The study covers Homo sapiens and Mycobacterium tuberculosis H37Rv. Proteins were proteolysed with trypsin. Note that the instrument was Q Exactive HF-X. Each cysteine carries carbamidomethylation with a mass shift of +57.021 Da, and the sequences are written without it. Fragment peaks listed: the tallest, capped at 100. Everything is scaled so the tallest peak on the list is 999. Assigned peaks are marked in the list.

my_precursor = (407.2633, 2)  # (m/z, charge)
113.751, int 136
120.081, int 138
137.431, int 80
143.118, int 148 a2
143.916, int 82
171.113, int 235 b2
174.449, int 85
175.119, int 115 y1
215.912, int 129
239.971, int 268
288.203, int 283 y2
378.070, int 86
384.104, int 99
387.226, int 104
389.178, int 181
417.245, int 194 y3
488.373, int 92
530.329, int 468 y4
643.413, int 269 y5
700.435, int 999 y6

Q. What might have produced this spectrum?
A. LGLLELR
Confidence in the match: confident

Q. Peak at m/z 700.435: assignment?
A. The peak at m/z 700.435 comes from y6, that is, the last 6 residues (GLLELR), charge 1+.

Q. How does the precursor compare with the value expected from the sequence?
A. Error in ppm: +0.1 (calculated m/z 407.2633).

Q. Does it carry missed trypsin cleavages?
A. Count: 0.

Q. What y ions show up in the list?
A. y1, y2, y3, y4, y5 and y6.